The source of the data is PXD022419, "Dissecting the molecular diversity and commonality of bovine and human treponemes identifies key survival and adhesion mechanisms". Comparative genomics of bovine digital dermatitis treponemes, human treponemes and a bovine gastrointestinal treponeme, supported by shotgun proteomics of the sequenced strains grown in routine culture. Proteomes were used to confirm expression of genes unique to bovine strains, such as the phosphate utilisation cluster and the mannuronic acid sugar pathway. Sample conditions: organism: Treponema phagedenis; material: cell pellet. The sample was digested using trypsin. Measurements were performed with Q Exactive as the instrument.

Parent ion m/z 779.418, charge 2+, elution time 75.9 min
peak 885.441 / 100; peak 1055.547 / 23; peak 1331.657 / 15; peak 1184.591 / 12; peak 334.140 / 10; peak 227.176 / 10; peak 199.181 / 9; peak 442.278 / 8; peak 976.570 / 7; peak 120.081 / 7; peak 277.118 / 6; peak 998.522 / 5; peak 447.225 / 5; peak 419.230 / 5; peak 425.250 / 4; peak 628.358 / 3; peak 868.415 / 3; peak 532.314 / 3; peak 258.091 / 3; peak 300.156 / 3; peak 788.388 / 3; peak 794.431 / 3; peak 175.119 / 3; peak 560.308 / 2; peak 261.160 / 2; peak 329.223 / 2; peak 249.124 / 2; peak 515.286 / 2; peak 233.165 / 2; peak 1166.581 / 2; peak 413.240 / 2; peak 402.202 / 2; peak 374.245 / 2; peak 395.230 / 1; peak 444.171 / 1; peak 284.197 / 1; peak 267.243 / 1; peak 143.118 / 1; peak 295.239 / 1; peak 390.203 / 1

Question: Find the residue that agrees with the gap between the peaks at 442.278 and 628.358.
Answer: That is a gap of 186.080, so it matches tryptophan (W) (residue mass 186.079).

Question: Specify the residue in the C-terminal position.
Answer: R (arginine).

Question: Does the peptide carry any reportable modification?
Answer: Yes, record carbamidomethylation on C8.

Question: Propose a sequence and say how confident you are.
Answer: ILFEGIPC(+57.02)WPGLR
ID confidence: secure

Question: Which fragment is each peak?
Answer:
- 120.081: F immonium
- 175.119: y1
- 199.181: a2
- 227.176: b2
- 233.165: internal LF-28
- 249.124: internal FE-28
- 258.091: internal PC(+57.02)
- 261.160: internal LF
- 277.118: internal FE
- 300.156: internal EGI
- 334.140: internal FEG
- 374.245: b3
- 390.203: internal LFE
- 425.250: y4-17
- 442.278: y4
- 444.171: internal PC(+57.02)W
- 447.225: internal LFEG
- 532.314: a5
- 560.308: b5
- 628.358: y5
- 788.388: y6
- 868.415: y7-17
- 885.441: y7
- 998.522: y8
- 1055.547: y9
- 1166.581: y10-18
- 1184.591: y10
- 1331.657: y11